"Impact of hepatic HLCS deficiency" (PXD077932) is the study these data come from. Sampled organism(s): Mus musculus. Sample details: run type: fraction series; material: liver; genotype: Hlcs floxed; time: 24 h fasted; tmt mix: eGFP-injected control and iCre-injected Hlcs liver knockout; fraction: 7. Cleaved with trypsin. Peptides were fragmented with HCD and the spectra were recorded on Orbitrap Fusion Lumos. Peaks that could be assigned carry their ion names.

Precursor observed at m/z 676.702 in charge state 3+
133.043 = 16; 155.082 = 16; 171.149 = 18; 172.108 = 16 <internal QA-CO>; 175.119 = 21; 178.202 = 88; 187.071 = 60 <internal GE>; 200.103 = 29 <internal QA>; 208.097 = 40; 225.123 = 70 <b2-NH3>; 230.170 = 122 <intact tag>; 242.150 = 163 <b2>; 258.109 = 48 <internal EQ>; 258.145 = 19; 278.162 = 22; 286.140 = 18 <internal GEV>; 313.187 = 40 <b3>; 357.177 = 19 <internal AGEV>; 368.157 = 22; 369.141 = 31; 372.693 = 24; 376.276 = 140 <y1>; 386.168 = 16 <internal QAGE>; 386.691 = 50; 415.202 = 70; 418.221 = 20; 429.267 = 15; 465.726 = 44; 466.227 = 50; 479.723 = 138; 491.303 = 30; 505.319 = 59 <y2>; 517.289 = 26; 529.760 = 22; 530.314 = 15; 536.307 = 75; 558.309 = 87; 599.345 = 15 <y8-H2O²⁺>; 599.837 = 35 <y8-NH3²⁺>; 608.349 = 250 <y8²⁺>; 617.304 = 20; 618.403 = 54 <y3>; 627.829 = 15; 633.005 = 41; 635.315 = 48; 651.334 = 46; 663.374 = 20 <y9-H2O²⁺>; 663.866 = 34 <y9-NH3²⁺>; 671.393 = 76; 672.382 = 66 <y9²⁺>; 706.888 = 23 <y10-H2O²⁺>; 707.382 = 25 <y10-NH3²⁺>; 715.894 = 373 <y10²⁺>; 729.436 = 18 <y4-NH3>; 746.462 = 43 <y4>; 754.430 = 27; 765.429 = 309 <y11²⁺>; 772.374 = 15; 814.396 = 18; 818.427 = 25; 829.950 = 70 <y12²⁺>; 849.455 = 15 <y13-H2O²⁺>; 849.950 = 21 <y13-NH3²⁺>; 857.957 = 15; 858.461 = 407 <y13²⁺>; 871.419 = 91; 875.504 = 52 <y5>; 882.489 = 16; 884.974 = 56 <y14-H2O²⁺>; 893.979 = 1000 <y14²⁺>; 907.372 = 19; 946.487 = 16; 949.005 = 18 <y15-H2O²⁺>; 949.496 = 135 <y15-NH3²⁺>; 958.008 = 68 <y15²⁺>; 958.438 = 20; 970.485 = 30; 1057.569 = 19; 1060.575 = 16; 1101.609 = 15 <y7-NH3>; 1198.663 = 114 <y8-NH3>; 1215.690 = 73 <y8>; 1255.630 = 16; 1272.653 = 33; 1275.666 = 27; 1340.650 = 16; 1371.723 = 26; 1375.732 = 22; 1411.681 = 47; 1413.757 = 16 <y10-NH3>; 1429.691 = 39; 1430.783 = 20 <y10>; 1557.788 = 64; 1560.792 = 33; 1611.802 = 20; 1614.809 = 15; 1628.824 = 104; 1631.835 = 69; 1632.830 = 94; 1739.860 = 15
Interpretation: IQAGEVSQPSREQLEK(tmt) (0.99)
Mods: a TMT 6/10/11-plex tag on K16
Elemental formula: C83[13C]4H147N24[15N]O30
Monoisotopic mass: 2027.0850 Da
Bonds covered: 13 of 15
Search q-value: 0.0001
Protein match: Partner of Y14 and mago (Pym1, Q8CHP5)
Protein's organism: Mus musculus
Order not fixed by the main ion series: P9-R11